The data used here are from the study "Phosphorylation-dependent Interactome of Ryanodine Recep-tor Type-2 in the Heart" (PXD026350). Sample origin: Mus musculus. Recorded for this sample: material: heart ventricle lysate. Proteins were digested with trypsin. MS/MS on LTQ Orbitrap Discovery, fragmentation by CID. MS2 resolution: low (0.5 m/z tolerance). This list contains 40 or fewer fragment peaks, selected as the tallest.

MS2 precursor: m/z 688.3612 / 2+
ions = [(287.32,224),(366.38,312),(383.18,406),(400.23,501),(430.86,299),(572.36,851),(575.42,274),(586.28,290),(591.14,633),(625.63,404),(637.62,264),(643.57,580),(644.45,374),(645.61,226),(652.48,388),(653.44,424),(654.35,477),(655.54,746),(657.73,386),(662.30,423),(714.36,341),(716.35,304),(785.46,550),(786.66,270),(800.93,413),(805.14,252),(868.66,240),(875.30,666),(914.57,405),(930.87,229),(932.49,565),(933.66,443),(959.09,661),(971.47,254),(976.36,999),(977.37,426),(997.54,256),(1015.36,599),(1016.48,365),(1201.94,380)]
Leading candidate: [Carbamidomethyl]-FRTEAAAATPQR - highly likely, 90%
Modified residues: carbamidomethylation on the N-terminus
Error: +5.4 ppm
Peak assignments:
y3+	400.23
y5+	572.36
y11++	586.28
b4+	591.14
y6+	643.57
b5+	662.30
y7+	714.36
y8+	785.46
y8+ iso1	786.66
b8+	875.30
y9+	914.57
b9+	976.36
b9+ iso1	977.37
y10-H2O+	997.54
y10+	1015.36
y10+ iso1	1016.48